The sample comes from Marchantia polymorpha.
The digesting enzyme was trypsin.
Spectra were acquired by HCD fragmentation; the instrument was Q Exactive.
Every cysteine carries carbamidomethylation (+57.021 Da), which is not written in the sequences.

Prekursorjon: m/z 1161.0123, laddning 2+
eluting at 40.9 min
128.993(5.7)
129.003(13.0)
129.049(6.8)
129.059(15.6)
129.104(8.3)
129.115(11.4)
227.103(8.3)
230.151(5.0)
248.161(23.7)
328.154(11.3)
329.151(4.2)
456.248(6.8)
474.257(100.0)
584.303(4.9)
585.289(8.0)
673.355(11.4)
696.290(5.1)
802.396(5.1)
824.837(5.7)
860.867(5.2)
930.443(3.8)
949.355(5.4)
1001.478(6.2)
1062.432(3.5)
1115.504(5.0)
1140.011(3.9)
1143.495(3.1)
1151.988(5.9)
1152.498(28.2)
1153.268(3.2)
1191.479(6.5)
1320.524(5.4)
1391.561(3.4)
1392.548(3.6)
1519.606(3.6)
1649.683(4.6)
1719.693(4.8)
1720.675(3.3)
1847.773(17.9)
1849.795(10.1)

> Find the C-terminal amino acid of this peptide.
Lysine, K.

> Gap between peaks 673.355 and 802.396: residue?
The match is glutamate (E): gap 129.041, residue mass 129.043.

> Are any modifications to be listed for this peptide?
No, nothing to report.

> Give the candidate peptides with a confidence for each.
NCTCGRAEIEEAQEAQPETK
Assignment confidence: 0.99

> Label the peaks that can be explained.
227.103 internal PE, 230.151 y2-H2O, 248.161 y2, 456.248 y4-H2O, 474.257 y4, 584.303 y5-H2O, 585.289 y5-NH3, 673.355 y6, 696.290 b12 2+, 802.396 y7, 824.837 b14 2+, 930.443 y8, 949.355 b8, 1001.478 y9, 1062.432 b9, 1151.988 prec-H2O 2+, 1152.498 prec-NH3 2+, 1191.479 b10, 1320.524 b11, 1391.561 b12, 1519.606 b13, 1719.693 b15, 1847.773 b16

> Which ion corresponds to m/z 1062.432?
Assignment for m/z 1062.432: b9, i.e. the first 9 residues (NCTCGRAEI), charge 1+.

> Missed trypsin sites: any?
1 altogether: after R6.

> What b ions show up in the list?
b8, b9, b10, b11, b12, b13, b14, b15 and b16.

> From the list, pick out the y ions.
y2, y4, y6, y7, y8 and y9.